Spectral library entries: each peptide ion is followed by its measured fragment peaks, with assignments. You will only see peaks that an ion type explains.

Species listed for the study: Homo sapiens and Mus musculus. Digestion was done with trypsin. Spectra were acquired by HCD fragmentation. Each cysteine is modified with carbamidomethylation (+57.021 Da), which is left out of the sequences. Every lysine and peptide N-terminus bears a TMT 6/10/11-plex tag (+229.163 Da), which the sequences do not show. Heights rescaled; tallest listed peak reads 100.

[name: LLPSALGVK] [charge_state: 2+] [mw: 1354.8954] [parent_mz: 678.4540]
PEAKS
1. 230.170[67] <intact tag>
2. 238.119[2] <int. PSA-H2O>
3. 256.127[3] <int. PSA>
4. 315.259[33] <a1>
5. 341.220[2] <int. ALGV>
6. 343.254[97] <b1>
7. 369.213[4] <int. LPSA>
8. 376.275[38] <y1>
9. 428.344[16] <a2>
10. 450.791[3] <y7++>
11. 456.338[82] <b2>
12. 475.344[9] <y2>
13. 507.326[4] <y8++>
14. 525.301[3] <int. PSALGV>
15. 532.365[35] <y3>
16. 612.428[4] <a4>
17. 640.425[5] <b4>
18. 645.449[15] <y4>
19. 669.448[3] <precursor-H2O++>
20. 683.463[4] <a5>
21. 711.459[12] <b5>
22. 716.486[10] <y5>
23. 803.516[10] <y6>
24. 824.541[7] <b6>
25. 881.561[7] <b7>
26. 900.569[100] <y7>
27. 980.630[6] <b8>
28. 1013.654[23] <y8>
Confidence in the match: 99%

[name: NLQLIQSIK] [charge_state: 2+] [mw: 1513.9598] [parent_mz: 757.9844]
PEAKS
1. 230.169[100] <intact tag>
2. 242.149[7] <int. LQ>
3. 316.219[12] <a1>
4. 344.213[66] <b1>
5. 376.276[79] <y1>
6. 429.302[22] <a2>
7. 457.296[31] <b2>
8. 489.362[20] <y2>
9. 557.359[14] <a3>
10. 576.389[35] <y3>
11. 585.357[84] <b3>
12. 687.429[7] <y4-NH3>
13. 698.439[58] <b4>
14. 704.450[40] <y4>
15. 749.475[27] <precursor-NH3++>
16. 811.525[37] <b5>
17. 817.536[31] <y5>
18. 930.620[17] <y6>
19. 939.582[16] <b6>
20. 1026.618[18] <b7>
21. 1058.672[14] <y7>
22. 1171.757[15] <y8>
Confidence in the match: 99%

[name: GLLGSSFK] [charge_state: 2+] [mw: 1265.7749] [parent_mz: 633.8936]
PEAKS
1. 120.080[4] <immonium F>
2. 230.170[100] <intact tag>
3. 259.197[6] <a1>
4. 287.191[24] <b1>
5. 372.280[25] <a2>
6. 376.276[54] <y1>
7. 400.276[43] <b2>
8. 485.365[8] <a3>
9. 513.359[24] <b3>
10. 523.344[10] <y2>
11. 570.381[14] <b4>
12. 610.374[13] <y3>
13. 624.887[8] <precursor-H2O++>
14. 629.418[5] <a5>
15. 657.413[12] <b5>
16. 697.409[9] <y4>
17. 716.453[5] <a6>
18. 744.445[11] <b6>
19. 754.429[35] <y5>
20. 863.515[4] <a7>
21. 867.513[29] <y6>
22. 873.497[4] <b7-H2O>
23. 874.507[5] <b7-H2O 13C>
24. 891.507[8] <b7>
25. 980.592[5] <y7>
Confidence in the match: 99%

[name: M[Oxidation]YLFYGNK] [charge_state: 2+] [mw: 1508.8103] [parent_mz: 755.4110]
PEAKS
1. 120.081[4] <immonium F>
2. 136.076[4] <immonium Y>
3. 230.170[70] <intact tag>
4. 376.276[17] <y1>
5. 377.206[6] <b1>
6. 476.272[14] <b2-CH4SO>
7. 490.317[7] <y2>
8. 540.270[3] <b2>
9. 547.342[19] <y3>
10. 589.355[16] <b3-CH4SO>
11. 710.406[19] <y4>
12. 723.415[100] <precursor-CH4SO++>
13. 736.425[12] <b4-CH4SO>
14. 800.424[3] <b4>
15. 857.470[16] <y5>
16. 899.488[6] <b5-CH4SO>
17. 956.509[6] <b6-CH4SO>
18. 970.553[6] <y6>
19. 1133.614[8] <y7>
Confidence in the match: 99%